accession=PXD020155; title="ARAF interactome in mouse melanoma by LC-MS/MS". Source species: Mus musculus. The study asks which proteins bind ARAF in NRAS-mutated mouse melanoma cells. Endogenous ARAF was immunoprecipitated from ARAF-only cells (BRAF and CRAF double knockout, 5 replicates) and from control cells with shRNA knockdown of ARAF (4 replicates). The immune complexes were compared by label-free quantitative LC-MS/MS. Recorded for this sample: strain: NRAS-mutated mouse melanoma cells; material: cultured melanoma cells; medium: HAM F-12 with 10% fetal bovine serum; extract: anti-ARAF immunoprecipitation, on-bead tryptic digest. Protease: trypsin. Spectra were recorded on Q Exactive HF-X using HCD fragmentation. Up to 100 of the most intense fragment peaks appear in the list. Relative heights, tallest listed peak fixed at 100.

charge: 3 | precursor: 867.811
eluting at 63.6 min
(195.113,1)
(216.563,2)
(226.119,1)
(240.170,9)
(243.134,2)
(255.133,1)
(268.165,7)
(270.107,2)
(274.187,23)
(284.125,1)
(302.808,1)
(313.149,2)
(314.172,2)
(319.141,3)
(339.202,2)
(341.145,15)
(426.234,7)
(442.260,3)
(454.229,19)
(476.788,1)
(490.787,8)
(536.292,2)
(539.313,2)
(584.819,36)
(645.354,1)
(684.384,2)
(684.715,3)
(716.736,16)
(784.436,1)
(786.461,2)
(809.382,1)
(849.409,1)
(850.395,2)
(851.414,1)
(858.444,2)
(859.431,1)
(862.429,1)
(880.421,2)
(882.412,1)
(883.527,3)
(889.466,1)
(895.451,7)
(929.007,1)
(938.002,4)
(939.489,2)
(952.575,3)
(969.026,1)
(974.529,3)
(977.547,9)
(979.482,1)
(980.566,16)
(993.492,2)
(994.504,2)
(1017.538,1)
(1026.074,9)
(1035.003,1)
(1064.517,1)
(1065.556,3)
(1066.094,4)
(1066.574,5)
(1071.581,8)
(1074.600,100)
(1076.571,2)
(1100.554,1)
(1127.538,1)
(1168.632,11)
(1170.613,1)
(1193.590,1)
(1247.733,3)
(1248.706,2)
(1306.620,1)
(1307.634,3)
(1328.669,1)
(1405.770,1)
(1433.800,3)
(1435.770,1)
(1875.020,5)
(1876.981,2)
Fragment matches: 274.187 [y2], 195.113 [y3 2+], 974.529 [y9], 1071.581 [y10], 536.292 [y10 2+], 1168.632 [y11], 584.819 [y11 2+], 977.547 [y19 2+], 1026.074 [y20 2+], 1074.600 [y21 2+], 284.125 [b3], 341.145 [b4], 454.229 [b5], 1433.800 [b15], 969.026 [y19-NH3 2+], 1066.094 [y21-NH3 2+], 313.149 [a4], 426.234 [a5], 268.165 [internal PGI], 270.107 [internal DPG], 314.172 [internal VDV]
Peptide candidates:
1) ADPGIPPPPRAPAPVPPGTVTQVDVR | 0.90
Chemical formula: C117H189N33O34; Theoretical neutral mass: 2600.4075 Da; Intensity explained: 63%; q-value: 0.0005; Organism: Mus musculus; Neutral mass: 2600.411 Da